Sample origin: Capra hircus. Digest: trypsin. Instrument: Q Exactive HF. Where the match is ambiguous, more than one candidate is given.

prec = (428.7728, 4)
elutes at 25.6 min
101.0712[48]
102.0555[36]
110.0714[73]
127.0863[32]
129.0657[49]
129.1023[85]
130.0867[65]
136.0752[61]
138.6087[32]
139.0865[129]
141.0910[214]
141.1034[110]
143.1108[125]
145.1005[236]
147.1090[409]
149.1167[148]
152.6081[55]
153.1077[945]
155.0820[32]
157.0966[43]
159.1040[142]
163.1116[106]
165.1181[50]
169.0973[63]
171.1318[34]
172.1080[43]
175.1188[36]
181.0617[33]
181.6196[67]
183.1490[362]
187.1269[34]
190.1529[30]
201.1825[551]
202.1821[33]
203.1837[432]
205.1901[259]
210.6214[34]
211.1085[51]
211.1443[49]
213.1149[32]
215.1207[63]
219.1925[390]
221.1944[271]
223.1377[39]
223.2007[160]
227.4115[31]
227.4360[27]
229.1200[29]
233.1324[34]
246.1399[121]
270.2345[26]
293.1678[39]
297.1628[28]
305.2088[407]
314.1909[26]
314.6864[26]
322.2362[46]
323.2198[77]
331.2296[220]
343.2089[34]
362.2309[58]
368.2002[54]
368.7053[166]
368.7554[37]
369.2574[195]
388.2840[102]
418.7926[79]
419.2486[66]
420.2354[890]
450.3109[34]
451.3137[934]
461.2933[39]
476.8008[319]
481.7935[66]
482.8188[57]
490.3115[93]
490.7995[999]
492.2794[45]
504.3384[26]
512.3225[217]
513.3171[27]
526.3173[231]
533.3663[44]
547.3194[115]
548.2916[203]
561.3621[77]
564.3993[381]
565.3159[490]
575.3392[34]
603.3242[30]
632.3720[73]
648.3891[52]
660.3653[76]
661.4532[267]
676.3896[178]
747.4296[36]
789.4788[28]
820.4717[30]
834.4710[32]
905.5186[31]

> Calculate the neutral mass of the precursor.
Result 1711.062 Da; calc: (m/z − 1.00728) × 4.

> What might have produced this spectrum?
[iTRAQ8plex]-DAGK[iTRAQ8plex]APLK[iTRAQ8plex]
How sure: 0.98
Close rivals: none

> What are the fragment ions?
451.3137 y_1 | 564.3993 y_2 | 661.4532 y_3 | 331.2296 y_3^2 | 420.2354 b_1 | 548.2916 b_3 | 490.7995 b_4^2 | 526.3173 b_5^2 | 481.7935 b_4-H2O^2 | 561.3621 internal AGK[iTRAQ8plex] | 305.2088 tag ion